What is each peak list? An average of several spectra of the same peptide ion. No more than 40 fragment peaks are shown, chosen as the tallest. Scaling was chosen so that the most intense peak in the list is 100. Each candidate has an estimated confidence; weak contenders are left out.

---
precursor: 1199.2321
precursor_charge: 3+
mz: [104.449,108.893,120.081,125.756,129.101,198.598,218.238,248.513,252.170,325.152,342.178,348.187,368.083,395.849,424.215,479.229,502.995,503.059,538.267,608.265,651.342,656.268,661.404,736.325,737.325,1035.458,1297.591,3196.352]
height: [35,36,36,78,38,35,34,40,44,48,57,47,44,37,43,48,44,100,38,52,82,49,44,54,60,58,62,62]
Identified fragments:
m/z 348.187: y3
m/z 479.229: y4
m/z 608.265: y5
m/z 736.325: y7
m/z 1035.458: y10
m/z 1297.591: y12
m/z 342.178: b3
m/z 129.101: y1-H2O
m/z 325.152: b3-NH3
m/z 424.215: b4-NH3
m/z 538.267: b5-NH3
m/z 651.342: b6-NH3
m/z 120.081: immonium F
Putative IDs:
1) QVNVNLELQQSSQNQVDSSSIFN[Deamidated]GIEGAEMSNK, probability 60%

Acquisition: Sample from Escherichia coli. How were the ions fragmented? By HCD.